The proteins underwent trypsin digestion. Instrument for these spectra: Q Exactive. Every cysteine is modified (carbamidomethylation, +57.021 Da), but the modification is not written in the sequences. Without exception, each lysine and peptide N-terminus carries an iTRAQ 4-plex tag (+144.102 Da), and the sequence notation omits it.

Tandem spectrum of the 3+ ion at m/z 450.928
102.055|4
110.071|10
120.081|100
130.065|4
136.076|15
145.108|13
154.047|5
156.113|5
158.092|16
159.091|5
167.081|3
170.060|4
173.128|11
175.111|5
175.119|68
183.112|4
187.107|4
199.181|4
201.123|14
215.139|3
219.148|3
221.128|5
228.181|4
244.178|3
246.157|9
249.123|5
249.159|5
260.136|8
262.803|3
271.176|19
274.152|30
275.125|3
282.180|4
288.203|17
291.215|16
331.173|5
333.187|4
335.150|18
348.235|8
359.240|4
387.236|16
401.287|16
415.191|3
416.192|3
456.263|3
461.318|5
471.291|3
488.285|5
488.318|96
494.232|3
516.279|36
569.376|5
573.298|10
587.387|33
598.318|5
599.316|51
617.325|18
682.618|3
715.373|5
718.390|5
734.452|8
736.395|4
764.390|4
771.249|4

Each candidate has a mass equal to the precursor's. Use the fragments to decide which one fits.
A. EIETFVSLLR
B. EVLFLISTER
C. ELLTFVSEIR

(A)
Compare the matched b and y ions: 11 for A, 2 for B and 4 for C.

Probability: 99%
Annotation:
m/z 102.055: immonium E
m/z 120.081: immonium F
m/z 145.108: whole tag
m/z 158.092: y1-NH3
m/z 173.128: int SL-CO
m/z 175.119: y1
m/z 183.112: int SL-H2O
m/z 187.107: int VS
m/z 201.123: int SL
m/z 221.128: int TF-CO
m/z 246.157: a1
m/z 249.123: int TF
m/z 271.176: y2-NH3
m/z 274.152: b1
m/z 288.203: y2
m/z 359.240: a2
m/z 387.236: b2
m/z 401.287: y3
m/z 471.291: y4-NH3
m/z 488.285: a3
m/z 488.318: y4
m/z 516.279: b3
m/z 569.376: y5-H2O
m/z 587.387: y5
m/z 599.316: b4-H2O
m/z 617.325: b4
m/z 734.452: y6
m/z 736.395: a5
m/z 764.390: b5